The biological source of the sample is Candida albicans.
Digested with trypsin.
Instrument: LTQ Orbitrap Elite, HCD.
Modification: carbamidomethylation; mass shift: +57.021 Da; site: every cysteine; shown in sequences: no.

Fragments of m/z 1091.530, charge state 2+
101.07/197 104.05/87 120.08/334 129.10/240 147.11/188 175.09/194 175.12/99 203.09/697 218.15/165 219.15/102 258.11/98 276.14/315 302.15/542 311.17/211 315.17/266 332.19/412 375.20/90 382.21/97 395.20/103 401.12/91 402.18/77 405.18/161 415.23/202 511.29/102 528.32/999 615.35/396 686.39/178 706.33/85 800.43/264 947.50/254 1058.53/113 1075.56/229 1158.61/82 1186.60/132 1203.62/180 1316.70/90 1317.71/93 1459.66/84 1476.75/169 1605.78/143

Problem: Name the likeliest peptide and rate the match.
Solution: MAVFQECLQQFNASPVNAK
P(correct): 99%

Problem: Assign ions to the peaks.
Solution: {"immonium Q": 101.07, "immonium M": 104.05, "immonium F": 120.08, "y1-H2O": 129.10, "y1": 147.11, "a2": 175.09, "b2": 203.09, "y2": 218.15, "internal QE": 258.11, "internal FQ": 276.14, "b3": 302.15, "internal PVN": 311.17, "y3-NH3": 315.17, "y3": 332.19, "internal VFQ": 375.20, "internal PVNA": 382.21, "internal CLQ": 402.18, "internal FQE": 405.18, "y5-NH3": 511.29, "y5": 528.32, "y6": 615.35, "y7": 686.39, "b6": 706.33, "y8": 800.43, "y9": 947.50, "y10-NH3": 1058.53, "y10": 1075.56, "y11-NH3": 1186.60, "y11": 1203.62, "y12": 1316.70, "y12 M+1": 1317.71, "y13": 1476.75, "y14": 1605.78}

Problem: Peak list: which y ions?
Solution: y1, y2, y3, y5, y6, y7, y8, y9, y10, y11, y12, y13 and y14.

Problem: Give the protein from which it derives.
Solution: Coatomer subunit gamma (SEC21, A0A1D8PDE3), residues 22 to 40.